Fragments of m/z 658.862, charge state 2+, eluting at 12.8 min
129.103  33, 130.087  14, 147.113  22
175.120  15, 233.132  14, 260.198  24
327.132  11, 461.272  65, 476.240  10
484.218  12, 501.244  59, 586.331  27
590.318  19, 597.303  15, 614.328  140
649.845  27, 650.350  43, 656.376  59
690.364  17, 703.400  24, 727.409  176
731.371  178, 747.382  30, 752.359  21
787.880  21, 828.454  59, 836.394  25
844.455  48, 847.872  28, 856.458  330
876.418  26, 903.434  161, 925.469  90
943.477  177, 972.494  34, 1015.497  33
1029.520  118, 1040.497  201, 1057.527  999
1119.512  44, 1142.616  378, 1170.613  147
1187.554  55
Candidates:
#1 SRQEILESNLK 99%
PTMs: none
Formula: C55H97N17O20
Calculated mass: 1315.7096 Da
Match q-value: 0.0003
Species: Toxoplasma gondii
Neutral mass: 1315.709 Da
Residues whose order the peaks leave open: S1-E4
Peaks accounted for:
129.103  33 (y1-H2O), 130.087  14 (y1-NH3), 147.113  22 (y1)
175.120  15 (?), 233.132  14 (?), 260.198  24 (y2)
327.132  11 (?), 461.272  65 (y4), 476.240  10 (?)
484.218  12 (b4-NH3), 501.244  59 (b4), 586.331  27 (a5)
590.318  19 (y5), 597.303  15 (b5-NH3), 614.328  140 (b5)
649.845  27 (?), 650.350  43 (parent-NH3++), 656.376  59 (?)
690.364  17 (?), 703.400  24 (y6), 727.409  176 (b6)
731.371  178 (?), 747.382  30 (?), 752.359  21 (?)
787.880  21 (?), 828.454  59 (a7), 836.394  25 (?)
844.455  48 (?), 847.872  28 (?), 856.458  330 (b7)
876.418  26 (?), 903.434  161 (?), 925.469  90 (b8-H2O)
943.477  177 (b8), 972.494  34 (?), 1015.497  33 (?)
1029.520  118 (?), 1040.497  201 (b9-NH3), 1057.527  999 (b9)
1119.512  44 (?), 1142.616  378 (a10), 1170.613  147 (b10)
1187.554  55 (?)

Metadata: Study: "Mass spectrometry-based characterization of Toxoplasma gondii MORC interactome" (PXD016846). Organisms in this study: Toxoplasma gondii RH and Toxoplasma gondii PRU. Experimental condition: genotype: HA-Flag-tagged MORC, ku80 knockout; material: parasite cell extract, affinity purified eluate gel band; treatment: anti-FLAG pull-down of MORC. Protein cleavage by trypsin.